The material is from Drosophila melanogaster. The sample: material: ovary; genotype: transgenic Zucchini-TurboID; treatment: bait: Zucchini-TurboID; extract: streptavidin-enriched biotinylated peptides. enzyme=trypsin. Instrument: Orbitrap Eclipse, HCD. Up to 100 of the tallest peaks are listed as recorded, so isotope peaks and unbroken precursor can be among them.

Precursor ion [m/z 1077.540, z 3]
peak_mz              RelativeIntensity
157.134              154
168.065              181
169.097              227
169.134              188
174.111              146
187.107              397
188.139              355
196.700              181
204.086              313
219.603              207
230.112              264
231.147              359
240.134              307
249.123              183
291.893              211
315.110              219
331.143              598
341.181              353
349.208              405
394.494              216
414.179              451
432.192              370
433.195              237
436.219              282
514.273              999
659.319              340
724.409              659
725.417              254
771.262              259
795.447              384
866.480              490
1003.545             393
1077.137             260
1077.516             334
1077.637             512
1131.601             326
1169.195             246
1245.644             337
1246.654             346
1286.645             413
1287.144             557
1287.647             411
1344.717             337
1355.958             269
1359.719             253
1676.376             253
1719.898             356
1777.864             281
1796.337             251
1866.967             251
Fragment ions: 169.097: internal AP; 240.134: internal AAP; 249.123: y(5)-NH3²⁺; 331.143: b(2); 414.179: b(3)-H2O; 432.192: b(3); 514.273: y(5); 659.319: b(5); 724.409: y(7); 725.417: y(7) iso1; 795.447: y(8); 866.480: y(9); 1003.545: y(10); 1131.601: y(11); 1245.644: y(12); 1246.654: y(12) iso1; 1286.645: y(24)²⁺; 1287.144: y(24)²⁺ iso1; 1287.647: y(24)²⁺ iso2; 1344.717: y(13); 1719.898: y(16); 1866.967: y(17)
First choice: [Carbamidomethyl]-LC[Carbamidomethyl]TLNPSSTVAYFFEVVNQHAAPIPQGGR
Certainty: tentative
Observed mass: 3229.598 Da